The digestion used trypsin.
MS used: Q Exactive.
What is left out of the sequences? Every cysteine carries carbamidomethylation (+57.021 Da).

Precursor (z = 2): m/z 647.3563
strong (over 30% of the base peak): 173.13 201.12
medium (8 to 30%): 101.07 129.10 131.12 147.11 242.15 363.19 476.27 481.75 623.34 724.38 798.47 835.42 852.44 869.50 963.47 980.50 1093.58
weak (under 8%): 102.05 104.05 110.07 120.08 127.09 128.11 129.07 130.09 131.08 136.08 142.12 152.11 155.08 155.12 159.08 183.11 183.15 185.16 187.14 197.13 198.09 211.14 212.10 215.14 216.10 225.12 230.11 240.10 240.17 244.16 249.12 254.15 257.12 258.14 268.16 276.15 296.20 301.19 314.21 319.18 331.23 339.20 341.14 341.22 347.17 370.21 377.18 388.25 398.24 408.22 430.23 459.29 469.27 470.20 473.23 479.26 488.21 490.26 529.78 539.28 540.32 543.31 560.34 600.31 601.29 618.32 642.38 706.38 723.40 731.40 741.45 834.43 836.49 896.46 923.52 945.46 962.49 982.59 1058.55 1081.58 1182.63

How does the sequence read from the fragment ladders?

Precursor m/z 647.3563 at 2+ works out to 1292.698 Da neutral mass.

The y ions, taken from the C-terminus, build up from water plus a proton (19.018):
y1 147.11: +128.09 = K
y2 276.15: +129.04 = E
y3 363.19: +87.04 = S
y4 476.27: +113.08 = L/I
y5 623.34: +147.07 = F
y6 724.38: +101.04 = T
y7 852.44: +128.06 = Q
y8 980.50: +128.06 = Q
y9 1093.58: +113.08 = L/I
The gap from the last y ion to the whole peptide (MH+) is 200.13, which corresponds to a gap consistent with L/I + S, or T + V

b series (read from the N-terminus; start 1.007, a proton):
b2 201.12: +200.11 = a gap consistent with L/I + S, or T + V
b3 314.21: +113.09 = L/I

Together the steps give [200.11 Da]LQQTFLSEK, with each open stretch written as its mass. Any L could be I.

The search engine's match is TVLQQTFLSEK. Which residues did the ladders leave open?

The gap of 200.11 is TV, calculated 200.116.
Its calculated mass is 1292.698 Da, and the precursor gives 1292.698.

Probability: 99%
Ion assignments:
  147.11 y_1 +K
  276.15 y_2 +E
  363.19 y_3 +S
  476.27 y_4 +L
  623.34 y_5 +F
  724.38 y_6 +T
  852.44 y_7 +Q
  980.50 y_8 +Q
  1093.58 y_9 +L
  201.12 b_2 +TV
  314.21 b_3 +L
  129.10 y_1-H2O
  130.09 y_1-NH3
  258.14 y_2-H2O
  706.38 y_6-H2O
  834.43 y_7-H2O
  835.42 y_7-NH3
  962.49 y_8-H2O
  963.47 y_8-NH3
  481.75 y_8-H2O(2+)
  183.11 b_2-H2O
  296.20 b_3-H2O
  173.13 a_2
  212.10 internal-QT-H2O
  230.11 internal-QT
  242.15 internal-LQ
  249.12 internal-TF
  257.12 internal-QQ
  341.22 internal-VLQ
  370.21 internal-LQQ
  377.18 internal-QTF
  469.27 internal-VLQQ
  490.26 internal-QTFL
  101.07 immonium Q
  102.05 immonium E
  120.08 immonium F